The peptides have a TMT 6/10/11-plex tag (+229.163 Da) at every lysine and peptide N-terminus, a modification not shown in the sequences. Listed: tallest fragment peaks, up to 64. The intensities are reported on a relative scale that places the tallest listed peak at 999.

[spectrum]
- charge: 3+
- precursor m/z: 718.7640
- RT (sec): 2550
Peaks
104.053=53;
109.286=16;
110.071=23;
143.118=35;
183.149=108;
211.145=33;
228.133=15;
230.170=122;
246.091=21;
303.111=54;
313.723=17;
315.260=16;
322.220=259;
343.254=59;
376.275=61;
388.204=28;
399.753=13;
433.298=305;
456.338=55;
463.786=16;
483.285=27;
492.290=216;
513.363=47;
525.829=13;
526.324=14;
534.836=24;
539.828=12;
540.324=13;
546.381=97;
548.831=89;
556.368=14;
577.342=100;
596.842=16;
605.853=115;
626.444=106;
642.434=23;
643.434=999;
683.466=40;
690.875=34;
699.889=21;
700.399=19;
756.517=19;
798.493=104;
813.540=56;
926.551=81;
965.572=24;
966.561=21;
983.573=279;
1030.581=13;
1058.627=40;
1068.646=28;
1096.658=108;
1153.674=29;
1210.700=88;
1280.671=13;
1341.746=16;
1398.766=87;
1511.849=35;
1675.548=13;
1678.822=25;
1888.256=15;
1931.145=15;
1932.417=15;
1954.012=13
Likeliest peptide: ILGLGDQGIGGMGIPIGK
Confidence: confident, 99%
Modified residues: only the fixed ones
Theoretical neutral mass: 2153.2648 Da
Error: +2.5 ppm
Matched intensity: 76%
Bonds covered: 17 of 17
Residues the ladder does not order: none
Identified fragments: 376.275 is y1, 433.298 is y2, 546.381 is y3, 643.434 is y4, 322.220 is y4^2+, 756.517 is y5, 813.540 is y6, 1058.627 is y9, 343.254 is b1, 456.338 is b2, 513.363 is b3, 626.444 is b4, 683.466 is b5, 798.493 is b6, 926.551 is b7, 983.573 is b8, 1096.658 is b9, 1153.674 is b10, 1210.700 is b11, 1341.746 is b12, 1398.766 is b13, 1511.849 is b14, 315.260 is a1, 183.149 is internal IP-28, 211.145 is internal IP, 228.133 is internal GLG, 246.091 is internal GGM, 303.111 is internal GGMG, 104.053 is M immonium, 230.170 is cleaved tag

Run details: Digest: trypsin. Which fragmentation method? HCD.